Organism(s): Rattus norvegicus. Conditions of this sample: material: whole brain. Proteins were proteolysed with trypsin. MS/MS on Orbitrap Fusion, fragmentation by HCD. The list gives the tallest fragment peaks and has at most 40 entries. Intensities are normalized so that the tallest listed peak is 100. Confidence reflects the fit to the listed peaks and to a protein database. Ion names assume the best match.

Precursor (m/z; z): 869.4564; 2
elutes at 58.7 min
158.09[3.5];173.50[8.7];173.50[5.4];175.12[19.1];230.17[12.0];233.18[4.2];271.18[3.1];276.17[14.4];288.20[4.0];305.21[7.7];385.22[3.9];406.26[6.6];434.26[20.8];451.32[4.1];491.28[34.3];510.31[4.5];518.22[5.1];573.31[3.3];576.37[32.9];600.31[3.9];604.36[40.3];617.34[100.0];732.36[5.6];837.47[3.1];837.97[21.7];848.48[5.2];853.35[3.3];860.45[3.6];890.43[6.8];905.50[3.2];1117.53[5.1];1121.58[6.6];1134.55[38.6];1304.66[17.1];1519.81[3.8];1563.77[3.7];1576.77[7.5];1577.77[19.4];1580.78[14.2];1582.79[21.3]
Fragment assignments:
y1 175.12
y2 288.20
y6 617.34
y7 732.36
y9 890.43
y11 1134.55
y13 1304.66
b1 434.26
b2 491.28
b3 604.36
b5 848.48
b6 905.50
b8 1121.58
y1-NH3 158.09
y2-NH3 271.18
y3-NH3 385.22
y6-NH3 600.31
y11-NH3 1117.53
a1 406.26
a3 576.37
p-H2O++ 860.45
int PFGTD 518.22
intact tag 305.21
Match: [TMTpro]-EGLPFGTDGTGNIR
How sure: secure
Explained intensity: 71%
Bond coverage: 9 of 13
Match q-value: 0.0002
Neutral mass: 1736.898 Da
Residues the ladder does not order: P4-F5, G9-N12